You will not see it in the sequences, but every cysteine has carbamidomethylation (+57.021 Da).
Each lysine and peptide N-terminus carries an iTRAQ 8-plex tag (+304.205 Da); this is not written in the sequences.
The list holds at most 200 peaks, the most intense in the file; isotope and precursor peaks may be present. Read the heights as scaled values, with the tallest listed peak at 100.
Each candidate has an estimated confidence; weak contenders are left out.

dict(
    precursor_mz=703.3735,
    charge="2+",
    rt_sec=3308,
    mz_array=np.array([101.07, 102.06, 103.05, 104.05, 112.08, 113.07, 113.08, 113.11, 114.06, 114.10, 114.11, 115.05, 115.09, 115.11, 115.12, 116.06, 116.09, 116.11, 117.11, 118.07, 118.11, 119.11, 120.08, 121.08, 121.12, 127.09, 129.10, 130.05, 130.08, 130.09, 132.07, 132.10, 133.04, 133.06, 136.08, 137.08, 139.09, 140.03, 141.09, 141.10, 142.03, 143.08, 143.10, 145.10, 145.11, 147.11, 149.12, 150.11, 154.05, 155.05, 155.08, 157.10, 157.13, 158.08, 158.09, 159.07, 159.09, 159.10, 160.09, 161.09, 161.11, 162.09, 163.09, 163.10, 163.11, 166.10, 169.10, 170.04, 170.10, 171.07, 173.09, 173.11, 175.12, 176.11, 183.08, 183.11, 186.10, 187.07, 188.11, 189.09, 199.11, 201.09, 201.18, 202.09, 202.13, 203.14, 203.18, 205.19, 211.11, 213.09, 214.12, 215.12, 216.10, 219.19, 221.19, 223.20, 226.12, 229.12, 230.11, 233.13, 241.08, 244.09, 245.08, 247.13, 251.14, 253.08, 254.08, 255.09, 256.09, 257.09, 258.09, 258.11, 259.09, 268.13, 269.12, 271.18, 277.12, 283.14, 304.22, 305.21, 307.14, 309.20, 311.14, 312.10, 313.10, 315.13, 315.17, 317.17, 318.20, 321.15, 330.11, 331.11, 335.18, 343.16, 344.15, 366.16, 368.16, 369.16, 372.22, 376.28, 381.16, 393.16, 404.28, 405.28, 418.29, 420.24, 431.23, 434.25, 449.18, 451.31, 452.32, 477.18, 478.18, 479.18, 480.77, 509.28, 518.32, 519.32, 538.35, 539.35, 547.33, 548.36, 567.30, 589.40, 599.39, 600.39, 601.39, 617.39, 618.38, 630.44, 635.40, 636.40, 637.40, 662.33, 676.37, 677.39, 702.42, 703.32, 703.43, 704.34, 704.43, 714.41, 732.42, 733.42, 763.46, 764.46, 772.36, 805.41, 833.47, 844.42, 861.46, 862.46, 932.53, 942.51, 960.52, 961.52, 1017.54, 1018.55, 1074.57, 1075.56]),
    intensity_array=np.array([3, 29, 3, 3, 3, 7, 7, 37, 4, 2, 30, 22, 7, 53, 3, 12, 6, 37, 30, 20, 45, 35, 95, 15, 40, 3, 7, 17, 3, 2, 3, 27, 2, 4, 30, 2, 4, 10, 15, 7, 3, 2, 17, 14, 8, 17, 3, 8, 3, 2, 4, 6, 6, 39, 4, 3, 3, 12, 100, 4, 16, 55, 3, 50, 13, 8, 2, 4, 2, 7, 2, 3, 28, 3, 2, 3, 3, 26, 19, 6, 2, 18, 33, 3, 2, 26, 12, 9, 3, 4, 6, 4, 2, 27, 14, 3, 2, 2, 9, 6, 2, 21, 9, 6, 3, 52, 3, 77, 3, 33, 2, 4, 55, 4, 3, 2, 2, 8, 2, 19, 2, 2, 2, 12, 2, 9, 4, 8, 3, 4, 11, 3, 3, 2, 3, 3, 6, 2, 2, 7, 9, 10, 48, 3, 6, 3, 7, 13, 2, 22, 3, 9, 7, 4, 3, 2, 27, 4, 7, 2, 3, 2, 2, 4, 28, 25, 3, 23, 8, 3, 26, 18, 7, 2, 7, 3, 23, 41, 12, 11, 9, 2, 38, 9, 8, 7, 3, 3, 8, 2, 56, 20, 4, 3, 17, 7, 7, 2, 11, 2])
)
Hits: {"VNVDEVGGEAL": "99%"}
PTMs: only the fixed ones | Chemical formula: C53[13C]7H100N15[15N]O22 | Error: -5.6 ppm | Share of listed intensity explained: 32% | Bonds covered: 10 of 10 | Protein match: Hemoglobin subunit beta (HBB, P68871) | Protein's organism: Homo sapiens | Neutral mass: 1404.732 Da | Specificity: one end was not made by the enzyme
Peaks accounted for: 102.06: imm. E | 113.11: reporter ion | 114.10: reporter ion | 114.11: reporter ion | 115.11: reporter ion | 115.12: reporter ion | 116.11: reporter ion | 117.11: reporter ion | 118.11: reporter ion | 119.11: reporter ion | 121.12: reporter ion | 132.10: y1 | 203.14: y2 | 214.12: int(VGG) | 244.09: int(GGE) | 305.21: intact tag | 315.13: int(GGEA) | 343.16: int(EVGG) | 344.15: int(VDE) | 376.28: a1 | 404.28: b1 | 405.28: b1 isotope | 518.32: b2 | 519.32: b2 isotope | 589.40: a3 | 599.39: b3-H2O | 617.39: b3 | 714.41: b4-H2O | 732.42: b4 | 733.42: b4 isotope | 833.47: a5 | 844.42: b5-NH3 | 861.46: b5 | 862.46: b5 isotope | 932.53: a6 | 942.51: b6-H2O | 960.52: b6 | 961.52: b6 isotope | 1017.54: b7 | 1018.55: b7 isotope | 1074.57: b8

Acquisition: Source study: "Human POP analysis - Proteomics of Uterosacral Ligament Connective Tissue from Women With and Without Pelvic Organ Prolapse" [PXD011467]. The sample was sourced from Homo sapiens. Conditions of this sample: material: uterosacral ligament connective tissue. Cleavage enzyme: trypsin. The spectra were recorded on Q Exactive.